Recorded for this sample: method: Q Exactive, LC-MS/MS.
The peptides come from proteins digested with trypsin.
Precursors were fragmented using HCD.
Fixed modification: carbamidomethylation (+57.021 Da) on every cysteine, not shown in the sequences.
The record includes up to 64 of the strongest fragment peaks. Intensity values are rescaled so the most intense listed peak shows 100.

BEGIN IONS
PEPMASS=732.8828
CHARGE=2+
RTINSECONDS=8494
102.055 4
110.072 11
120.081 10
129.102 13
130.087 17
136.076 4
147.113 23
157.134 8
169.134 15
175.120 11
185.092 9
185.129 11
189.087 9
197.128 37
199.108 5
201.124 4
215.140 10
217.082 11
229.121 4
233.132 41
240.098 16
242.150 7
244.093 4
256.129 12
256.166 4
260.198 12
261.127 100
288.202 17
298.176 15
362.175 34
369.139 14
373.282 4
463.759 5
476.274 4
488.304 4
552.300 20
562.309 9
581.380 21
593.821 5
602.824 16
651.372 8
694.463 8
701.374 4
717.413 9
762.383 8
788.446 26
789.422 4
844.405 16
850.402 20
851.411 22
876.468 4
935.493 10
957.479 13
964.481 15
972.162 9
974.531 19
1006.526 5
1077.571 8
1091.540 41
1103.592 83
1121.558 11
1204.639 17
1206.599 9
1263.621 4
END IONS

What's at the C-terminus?
It is lysine (K).

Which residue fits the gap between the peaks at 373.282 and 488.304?
The residue mass of aspartate (D) is 115.027, which matches the gap of 115.022.

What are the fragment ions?
147.113 y1, 260.198 y2, 373.282 y3, 488.304 y4, 651.372 y5, 935.493 y7, 1103.592 y9, 552.300 y9^2, 1204.639 y10, 602.824 y10^2, 261.127 b2, 362.175 b3, 129.102 y1-H2O, 130.087 y1-NH3, 593.821 y10-H2O^2, 197.128 b2-CH4SO, 298.176 b3-CH4SO, 233.132 a2, 199.108 internal TP, 215.140 internal LT, 110.072 imm H, 120.081 imm F, 136.076 imm Y

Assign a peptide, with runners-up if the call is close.
M[Oxidation]LTPAFHYDILK
How sure: high, 99%

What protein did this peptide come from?
Cytochrome P450 4A11 (CYP4A11, Q02928), residues 145 to 156.

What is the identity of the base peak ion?
The signal at m/z 261.127 corresponds to b2, namely the first 2 residues (ML), charge 1+.